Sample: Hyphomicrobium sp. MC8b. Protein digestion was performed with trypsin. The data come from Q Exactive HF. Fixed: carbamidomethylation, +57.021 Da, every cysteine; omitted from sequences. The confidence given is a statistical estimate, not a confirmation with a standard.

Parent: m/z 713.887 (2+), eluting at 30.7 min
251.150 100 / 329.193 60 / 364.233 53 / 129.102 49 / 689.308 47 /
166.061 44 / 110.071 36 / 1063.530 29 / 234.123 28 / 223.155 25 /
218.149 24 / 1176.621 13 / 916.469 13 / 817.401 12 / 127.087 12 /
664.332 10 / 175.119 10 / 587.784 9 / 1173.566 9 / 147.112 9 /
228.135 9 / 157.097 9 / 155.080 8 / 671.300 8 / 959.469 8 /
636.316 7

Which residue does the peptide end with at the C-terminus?
That is lysine (K).

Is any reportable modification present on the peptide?
Negative.

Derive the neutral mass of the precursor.
By the relation M = (m/z − 1.00728) × 2, M is 1425.759 Da.

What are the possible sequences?
1. IHLFVKGPDSDAK (0.99)

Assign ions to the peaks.
110.071: H immonium; 127.087: int(GP-CO); 129.102: y1-H2O; 147.112: y1; 155.080: int(GP); 218.149: y2; 223.155: a2; 251.150: b2; 364.233: b3; 671.300: y7-H2O; 689.308: y7; 817.401: y8; 916.469: y9; 1063.530: y10; 1176.621: y11

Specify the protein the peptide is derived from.
Methenyltetrahydromethanopterin cyclohydrolase (mch, N0BBM5, Hyphomicrobium denitrificans), residues 241 to 253.